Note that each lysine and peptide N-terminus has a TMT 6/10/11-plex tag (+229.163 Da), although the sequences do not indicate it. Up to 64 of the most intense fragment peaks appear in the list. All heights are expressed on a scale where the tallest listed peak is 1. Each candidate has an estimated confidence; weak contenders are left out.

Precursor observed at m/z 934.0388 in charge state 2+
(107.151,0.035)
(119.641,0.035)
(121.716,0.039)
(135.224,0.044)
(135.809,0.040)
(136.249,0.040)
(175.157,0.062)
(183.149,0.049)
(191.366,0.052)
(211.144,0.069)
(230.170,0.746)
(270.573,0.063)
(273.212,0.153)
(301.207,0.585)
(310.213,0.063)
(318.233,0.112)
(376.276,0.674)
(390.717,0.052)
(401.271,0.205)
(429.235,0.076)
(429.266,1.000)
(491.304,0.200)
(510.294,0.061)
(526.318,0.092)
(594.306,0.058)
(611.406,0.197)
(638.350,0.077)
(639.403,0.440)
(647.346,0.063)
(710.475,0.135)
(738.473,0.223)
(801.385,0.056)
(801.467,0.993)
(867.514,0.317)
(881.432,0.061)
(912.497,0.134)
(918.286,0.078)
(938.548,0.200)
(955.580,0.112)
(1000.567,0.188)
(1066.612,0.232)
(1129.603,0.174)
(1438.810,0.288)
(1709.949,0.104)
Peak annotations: 376.276 y1 +K | 491.304 y2 +D | 801.467 y5 +PNV | 1000.567 y7 +AQ | 1129.603 y8 +E | 1438.810 y11 +PLV | 301.207 b1 +A | 429.266 b2 +Q | 526.318 b3 +P | 639.403 b4 +L | 738.473 b5 +V | 867.514 b6 +E | 938.548 b7 +A | 1066.612 b8 +Q | 912.497 y6-NH3 | 273.212 a1 | 401.271 a2 | 611.406 a4 | 710.475 a5 | 183.149 int(PL-CO) | 211.144 int(PL) | 310.213 int(PLV) | 510.294 int(PLVEA) | 638.350 int(PLVEAQ) | 230.170 intact tag
Possible sequences:
  AQPLVEAQPNVDK, near certain, 99%
Monoisotopic mass: 1866.0617 Da | Precursor error: +0.7 ppm | Cleavages seen: 10 of 12 | Organism: Canis lupus | Neutral mass: 1866.063 Da | Order taken from the database: P9-V11

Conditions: The sample was obtained from Canis lupus familiaris. Sample details: strain: MDCK-II. Digestion of the proteins employed trypsin. Run on Orbitrap Fusion Lumos.